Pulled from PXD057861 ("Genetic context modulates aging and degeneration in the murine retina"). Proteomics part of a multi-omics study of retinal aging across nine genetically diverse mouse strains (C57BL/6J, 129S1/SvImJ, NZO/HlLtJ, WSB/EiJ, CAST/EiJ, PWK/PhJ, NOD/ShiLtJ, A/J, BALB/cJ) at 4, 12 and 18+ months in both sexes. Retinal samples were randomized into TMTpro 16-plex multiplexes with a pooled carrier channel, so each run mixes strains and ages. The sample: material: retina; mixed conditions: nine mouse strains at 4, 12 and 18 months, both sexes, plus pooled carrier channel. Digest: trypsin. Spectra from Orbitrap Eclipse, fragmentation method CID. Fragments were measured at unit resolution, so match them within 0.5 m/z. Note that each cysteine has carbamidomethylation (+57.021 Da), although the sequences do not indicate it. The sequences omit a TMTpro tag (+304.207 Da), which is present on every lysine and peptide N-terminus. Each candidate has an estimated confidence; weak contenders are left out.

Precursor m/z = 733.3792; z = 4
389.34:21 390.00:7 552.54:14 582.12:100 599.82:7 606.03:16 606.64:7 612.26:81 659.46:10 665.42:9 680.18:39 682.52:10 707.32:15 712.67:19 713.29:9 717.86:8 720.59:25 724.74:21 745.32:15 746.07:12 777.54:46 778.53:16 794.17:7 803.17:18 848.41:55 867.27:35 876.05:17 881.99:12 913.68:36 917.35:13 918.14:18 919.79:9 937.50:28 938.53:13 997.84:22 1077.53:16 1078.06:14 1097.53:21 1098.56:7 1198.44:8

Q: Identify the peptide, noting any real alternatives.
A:
1. YVYKPVMDQTCCPQYTIR [99%]

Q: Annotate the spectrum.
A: y3 at 389.34, b4++ at 582.12, y9++ at 599.82, b6++ at 680.18, y6 at 777.54, y6 iso1 at 778.53, b8++ at 803.17, b9++ at 867.27, y14-H2O++ at 876.05, y7 at 937.50, y7 iso1 at 938.53, b11++ at 997.84, b12++ at 1077.53, y8 at 1097.53, y8 iso1 at 1098.56, y9 at 1198.44